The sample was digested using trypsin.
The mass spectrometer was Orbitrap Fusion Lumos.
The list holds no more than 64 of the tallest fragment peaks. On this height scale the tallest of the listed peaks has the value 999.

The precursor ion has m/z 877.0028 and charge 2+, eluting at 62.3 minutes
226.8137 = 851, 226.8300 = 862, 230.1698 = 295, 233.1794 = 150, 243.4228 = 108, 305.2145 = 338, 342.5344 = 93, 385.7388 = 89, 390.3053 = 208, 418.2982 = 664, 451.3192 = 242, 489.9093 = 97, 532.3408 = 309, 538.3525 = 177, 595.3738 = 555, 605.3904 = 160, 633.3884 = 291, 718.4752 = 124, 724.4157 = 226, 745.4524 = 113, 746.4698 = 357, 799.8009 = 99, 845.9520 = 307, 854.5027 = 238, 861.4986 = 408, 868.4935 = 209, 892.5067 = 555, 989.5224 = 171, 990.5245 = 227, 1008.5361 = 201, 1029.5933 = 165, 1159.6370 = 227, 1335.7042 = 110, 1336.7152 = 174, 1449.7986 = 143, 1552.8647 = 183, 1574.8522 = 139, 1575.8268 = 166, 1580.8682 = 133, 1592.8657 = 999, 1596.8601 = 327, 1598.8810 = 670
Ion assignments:
- 305.2145: intact tag
- 390.3053: a1
- 418.2982: b1
- 451.3192: y1
- 532.3408: b2
- 538.3525: y2
- 595.3738: y3
- 605.3904: a3
- 633.3884: b3
- 718.4752: a4
- 724.4157: y4
- 746.4698: b4
- 861.4986: b5
- 868.4935: prec-NH3(2+)
- 892.5067: y6
- 989.5224: y7-H2O
- 1029.5933: b7
- 1335.7042: y10
- 1336.7152: y10+i
Candidates, best first: {"(+304.21)-LNTLS(+27.99)PAEGSK(+304.21)": "90%"}
Error: -0.2 ppm; Matched intensity: 45%; Bonds covered: 9 of 10; Neutral mass: 1751.991 Da